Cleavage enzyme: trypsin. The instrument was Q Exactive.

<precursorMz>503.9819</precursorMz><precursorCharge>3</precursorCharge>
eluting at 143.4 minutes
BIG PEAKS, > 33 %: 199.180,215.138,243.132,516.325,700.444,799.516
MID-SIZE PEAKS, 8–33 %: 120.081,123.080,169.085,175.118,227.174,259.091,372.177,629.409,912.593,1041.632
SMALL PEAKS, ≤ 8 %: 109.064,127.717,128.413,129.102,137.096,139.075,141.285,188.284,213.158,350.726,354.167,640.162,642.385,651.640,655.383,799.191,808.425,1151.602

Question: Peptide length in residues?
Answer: A total of 13 residues.

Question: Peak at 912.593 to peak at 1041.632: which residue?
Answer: The gap amounts to 129.039; the matching residue is glutamate (E) at residue mass 129.043.

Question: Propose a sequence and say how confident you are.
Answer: LLLEELVAIVNKR
Match confidence: 0.99
Also possible: nothing close

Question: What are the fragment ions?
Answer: 175.118 y(1), 516.325 y(4), 629.409 y(5), 700.444 y(6), 350.726 y(6)(2+), 799.516 y(7), 912.593 y(8), 1041.632 y(9), 642.385 y(11)(2+), 227.174 b(2), 199.180 a(2), 213.158 int LV, 215.138 int LE-CO, 243.132 int LE, 259.091 int EE, 354.167 int LEE-H2O, 372.177 int LEE

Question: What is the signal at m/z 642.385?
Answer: What appears at m/z 642.385 is y(11)(2+), namely the last 11 residues (LEELVAIVNKR), charge 2+.

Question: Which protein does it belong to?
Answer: EH domain-binding protein 1-like protein 1,EH domain-binding protein 1 (MEDL_37971, A0A8S3T1M5), residues 1068 to 1080.

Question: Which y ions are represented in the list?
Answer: y1, y4, y5, y6, y7, y8, y9 and y11.